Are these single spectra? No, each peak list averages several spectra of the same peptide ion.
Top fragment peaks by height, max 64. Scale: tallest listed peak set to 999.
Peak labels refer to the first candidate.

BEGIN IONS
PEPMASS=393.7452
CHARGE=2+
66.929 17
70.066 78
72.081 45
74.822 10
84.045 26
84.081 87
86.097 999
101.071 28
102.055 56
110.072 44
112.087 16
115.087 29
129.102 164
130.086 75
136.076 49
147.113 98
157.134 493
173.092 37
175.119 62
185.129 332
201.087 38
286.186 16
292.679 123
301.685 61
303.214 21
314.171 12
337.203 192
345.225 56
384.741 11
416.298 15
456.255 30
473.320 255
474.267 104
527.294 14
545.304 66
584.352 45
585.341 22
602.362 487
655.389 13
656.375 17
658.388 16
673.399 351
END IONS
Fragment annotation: Imm-E-H2O at 84.045, Imm-K-NH3 at 84.081, Imm-L/I at 86.097, Imm-E at 102.055, Imm-R-NH3 at 112.087, y1-H2O at 129.102, y1-NH3 at 130.086, y1 at 147.113, a2 at 157.134, int AE-CO at 173.092, b2 at 185.129, int AE at 201.087, y5-H2O(2+) at 292.679, y5(2+) at 301.685, y2 at 303.214, b3 at 314.171, y6(2+) at 337.203, parent-H2O(2+) at 384.741, y3 at 416.298, int EGIR at 456.255, y4 at 473.320, y5-H2O at 584.352, y5-NH3 at 585.341, y5 at 602.362, y6-H2O at 655.389, y6-NH3 at 656.375, y6 at 673.399
Proposed peptide: LAEGIRK, 99%
Modified residues: none
Calculated monoisotopic mass: 785.4759 Da
Matched intensity: 87%
From protein: Transaldolase B (talB, P0A870)
Protein's organism: Escherichia coli

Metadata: The analysed material came from Escherichia coli. How were the ions fragmented? By HCD.